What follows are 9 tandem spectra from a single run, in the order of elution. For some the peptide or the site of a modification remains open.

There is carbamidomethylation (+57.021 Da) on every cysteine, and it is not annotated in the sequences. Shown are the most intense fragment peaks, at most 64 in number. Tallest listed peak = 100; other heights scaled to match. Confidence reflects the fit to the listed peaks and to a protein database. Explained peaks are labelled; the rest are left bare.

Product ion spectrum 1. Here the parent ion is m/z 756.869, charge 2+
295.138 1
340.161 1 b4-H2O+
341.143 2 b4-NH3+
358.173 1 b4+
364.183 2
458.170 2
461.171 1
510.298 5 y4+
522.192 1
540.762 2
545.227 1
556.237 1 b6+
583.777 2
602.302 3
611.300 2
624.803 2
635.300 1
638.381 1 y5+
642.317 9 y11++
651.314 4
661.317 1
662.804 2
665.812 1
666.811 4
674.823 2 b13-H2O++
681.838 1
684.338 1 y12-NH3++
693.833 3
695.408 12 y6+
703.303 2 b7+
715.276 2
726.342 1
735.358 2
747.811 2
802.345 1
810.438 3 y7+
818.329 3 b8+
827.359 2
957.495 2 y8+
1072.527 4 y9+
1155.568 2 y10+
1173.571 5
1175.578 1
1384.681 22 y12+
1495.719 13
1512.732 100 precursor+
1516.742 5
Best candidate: AGTQT[-18.0106]DFDGKYSIK, 60%; AGT[-18.0106]QTDFDGKYSIK, 25%; none of these, 15%
Localization is not certain.
Protein's organism: Flavobacterium johnsoniae

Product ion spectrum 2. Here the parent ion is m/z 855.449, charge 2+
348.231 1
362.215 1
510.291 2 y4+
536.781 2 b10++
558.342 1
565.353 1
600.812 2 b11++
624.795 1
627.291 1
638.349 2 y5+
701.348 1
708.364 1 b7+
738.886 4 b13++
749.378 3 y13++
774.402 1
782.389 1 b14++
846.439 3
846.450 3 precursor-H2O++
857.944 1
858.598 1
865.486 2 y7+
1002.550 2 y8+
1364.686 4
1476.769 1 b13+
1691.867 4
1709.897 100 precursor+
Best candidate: IVVSGHDHNLQYISK, 99%
PTMs: none; Calculated monoisotopic mass: 1708.8897 Da; Protein's organism: Flavobacterium johnsoniae

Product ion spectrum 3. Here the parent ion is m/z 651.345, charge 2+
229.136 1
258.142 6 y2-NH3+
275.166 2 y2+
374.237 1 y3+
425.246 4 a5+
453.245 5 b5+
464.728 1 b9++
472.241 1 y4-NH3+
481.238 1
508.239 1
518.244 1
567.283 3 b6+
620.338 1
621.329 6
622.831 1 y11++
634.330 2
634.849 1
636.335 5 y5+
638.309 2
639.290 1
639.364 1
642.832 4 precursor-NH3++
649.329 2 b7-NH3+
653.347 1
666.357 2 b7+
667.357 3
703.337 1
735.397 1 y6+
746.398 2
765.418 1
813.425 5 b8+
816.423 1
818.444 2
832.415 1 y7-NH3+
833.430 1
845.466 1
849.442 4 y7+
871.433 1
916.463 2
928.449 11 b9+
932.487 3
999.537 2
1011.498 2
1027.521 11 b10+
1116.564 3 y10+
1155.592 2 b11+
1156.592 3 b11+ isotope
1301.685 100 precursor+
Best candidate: GKD[-18.0106]GINVFDVQK, 85%; none of these, 15%
PTMs: dehydration on D3; Calculated monoisotopic mass: 1300.6775 Da; Protein's organism: Flavobacterium johnsoniae

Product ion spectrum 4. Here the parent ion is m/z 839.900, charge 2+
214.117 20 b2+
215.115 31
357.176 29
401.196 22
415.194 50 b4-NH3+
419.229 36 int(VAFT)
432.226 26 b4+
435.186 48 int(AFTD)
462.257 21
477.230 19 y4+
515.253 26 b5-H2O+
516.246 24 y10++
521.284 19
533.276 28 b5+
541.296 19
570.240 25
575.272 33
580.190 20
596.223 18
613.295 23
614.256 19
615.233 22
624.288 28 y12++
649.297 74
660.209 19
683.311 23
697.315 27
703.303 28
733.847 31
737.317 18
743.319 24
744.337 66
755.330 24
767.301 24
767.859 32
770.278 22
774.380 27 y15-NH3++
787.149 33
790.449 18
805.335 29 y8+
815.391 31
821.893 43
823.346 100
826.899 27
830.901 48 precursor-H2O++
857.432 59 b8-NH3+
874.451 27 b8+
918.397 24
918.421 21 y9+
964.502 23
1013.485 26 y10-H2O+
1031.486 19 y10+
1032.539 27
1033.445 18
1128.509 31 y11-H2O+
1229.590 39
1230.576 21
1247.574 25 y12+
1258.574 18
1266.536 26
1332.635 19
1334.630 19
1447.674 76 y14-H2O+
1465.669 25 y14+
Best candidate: NVAFTDILS[-18.0106]DGSSENK, 10%; NVAFTDILSDGS[-18.0106]SENK, 10%; NVAFTDILSD[-18.0106]GSSENK, 10%; none of these, 70%
Localization is not certain.

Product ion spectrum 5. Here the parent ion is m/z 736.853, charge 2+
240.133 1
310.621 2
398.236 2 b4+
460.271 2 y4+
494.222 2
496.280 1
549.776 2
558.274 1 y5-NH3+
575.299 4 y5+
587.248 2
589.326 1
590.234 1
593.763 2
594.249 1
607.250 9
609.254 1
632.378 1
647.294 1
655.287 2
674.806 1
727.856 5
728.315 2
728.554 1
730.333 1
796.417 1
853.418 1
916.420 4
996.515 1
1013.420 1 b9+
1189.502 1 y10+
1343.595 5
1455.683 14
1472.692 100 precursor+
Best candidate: GLLNDIYADAEIK plus a calcium ion in place of two protons (+37.947 Da), site not determined, 40%; none of these, 60%

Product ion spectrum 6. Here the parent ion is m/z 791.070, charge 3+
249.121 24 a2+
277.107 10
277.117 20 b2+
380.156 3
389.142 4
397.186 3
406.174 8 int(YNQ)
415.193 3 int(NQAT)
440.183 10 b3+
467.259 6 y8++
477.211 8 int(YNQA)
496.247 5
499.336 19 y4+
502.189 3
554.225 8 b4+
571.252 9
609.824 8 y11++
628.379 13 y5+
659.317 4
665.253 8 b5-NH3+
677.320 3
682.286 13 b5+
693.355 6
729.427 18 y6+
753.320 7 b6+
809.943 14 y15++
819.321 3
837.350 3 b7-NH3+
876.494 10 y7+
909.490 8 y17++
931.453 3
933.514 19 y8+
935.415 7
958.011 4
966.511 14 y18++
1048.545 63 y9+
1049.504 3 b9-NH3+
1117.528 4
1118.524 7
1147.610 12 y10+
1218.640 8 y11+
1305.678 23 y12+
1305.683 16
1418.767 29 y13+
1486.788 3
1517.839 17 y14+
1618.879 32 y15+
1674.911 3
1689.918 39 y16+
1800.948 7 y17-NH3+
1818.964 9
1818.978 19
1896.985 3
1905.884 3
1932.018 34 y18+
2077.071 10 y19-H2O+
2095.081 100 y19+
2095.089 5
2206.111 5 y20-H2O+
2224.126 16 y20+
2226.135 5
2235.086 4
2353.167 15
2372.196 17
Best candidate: FEYNQATVLSAVDGFTEPVKR, 99%
PTMs: none; Calculated monoisotopic mass: 2370.1856 Da; Protein's organism: Flavobacterium johnsoniae

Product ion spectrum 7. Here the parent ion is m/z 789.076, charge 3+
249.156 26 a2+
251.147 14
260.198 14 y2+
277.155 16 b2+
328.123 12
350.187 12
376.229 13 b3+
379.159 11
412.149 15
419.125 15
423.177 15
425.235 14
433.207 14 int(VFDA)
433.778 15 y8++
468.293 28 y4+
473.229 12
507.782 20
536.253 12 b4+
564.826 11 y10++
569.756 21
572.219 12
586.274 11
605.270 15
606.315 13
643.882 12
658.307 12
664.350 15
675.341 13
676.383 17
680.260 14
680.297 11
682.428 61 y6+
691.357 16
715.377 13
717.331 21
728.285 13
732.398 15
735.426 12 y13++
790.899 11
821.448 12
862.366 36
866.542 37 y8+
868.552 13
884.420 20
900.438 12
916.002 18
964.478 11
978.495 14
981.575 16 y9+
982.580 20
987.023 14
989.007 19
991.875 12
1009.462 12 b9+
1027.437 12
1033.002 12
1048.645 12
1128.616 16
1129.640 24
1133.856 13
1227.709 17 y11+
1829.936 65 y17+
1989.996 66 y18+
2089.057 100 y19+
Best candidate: LYVCN[+0.9840]GSTLEVFDALTLAHLK, 95%
PTMs: deamidation on N5; Calculated monoisotopic mass: 2364.2035 Da; Protein's organism: Flavobacterium johnsoniae

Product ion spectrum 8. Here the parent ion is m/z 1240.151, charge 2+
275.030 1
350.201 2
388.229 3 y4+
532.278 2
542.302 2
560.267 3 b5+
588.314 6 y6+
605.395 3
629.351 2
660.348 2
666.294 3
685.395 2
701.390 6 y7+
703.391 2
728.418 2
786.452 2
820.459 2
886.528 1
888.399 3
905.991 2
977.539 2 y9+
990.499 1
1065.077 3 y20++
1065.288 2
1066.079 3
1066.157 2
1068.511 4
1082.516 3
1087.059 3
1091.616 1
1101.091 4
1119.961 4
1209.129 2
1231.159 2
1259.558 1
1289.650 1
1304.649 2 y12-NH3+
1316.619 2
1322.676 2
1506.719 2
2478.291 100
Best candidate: YDAPLVLISNAETNLYLAEAAAR picked at isotope +1, 90%
PTMs: none; Calculated monoisotopic mass: 2477.2802 Da

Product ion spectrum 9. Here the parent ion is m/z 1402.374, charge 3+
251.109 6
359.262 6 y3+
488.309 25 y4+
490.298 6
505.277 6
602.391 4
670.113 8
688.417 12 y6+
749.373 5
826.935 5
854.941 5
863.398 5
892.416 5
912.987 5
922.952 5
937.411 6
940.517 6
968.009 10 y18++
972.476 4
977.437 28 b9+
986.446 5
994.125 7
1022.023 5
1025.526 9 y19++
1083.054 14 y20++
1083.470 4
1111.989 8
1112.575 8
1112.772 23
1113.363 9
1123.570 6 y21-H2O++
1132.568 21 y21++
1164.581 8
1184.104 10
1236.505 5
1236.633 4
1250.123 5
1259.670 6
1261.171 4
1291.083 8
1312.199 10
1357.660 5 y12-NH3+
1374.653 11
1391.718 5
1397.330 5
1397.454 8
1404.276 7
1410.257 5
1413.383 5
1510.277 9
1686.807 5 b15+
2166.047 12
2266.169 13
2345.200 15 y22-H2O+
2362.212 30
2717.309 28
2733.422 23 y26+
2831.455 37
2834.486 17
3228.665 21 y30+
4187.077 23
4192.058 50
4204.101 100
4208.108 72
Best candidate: GFTTLNNNDPLWVVDGVVVDN[+0.9840]GGIGYLNQSDIESIEVLK, 30%; GFTTLNNNDPLWVVDGVVVDNGGIGYLN[+0.9840]QSDIESIEVLK, 10%; GFTTLNNNDPLWVVDGVVVDNGGIGYLNQSDIESIEVLK picked at isotope +1, 5%; none of these, 55%

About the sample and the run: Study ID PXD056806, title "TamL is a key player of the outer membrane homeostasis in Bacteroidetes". The analysed material came from Flavobacterium johnsoniae. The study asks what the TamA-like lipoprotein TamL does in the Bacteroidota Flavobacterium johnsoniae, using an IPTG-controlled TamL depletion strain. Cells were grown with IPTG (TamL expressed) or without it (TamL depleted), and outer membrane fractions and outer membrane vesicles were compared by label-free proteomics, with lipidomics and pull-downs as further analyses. Experimental condition: medium: CYE medium. Digestion of the proteins employed trypsin. For these measurements the instrument was timsTOF Pro.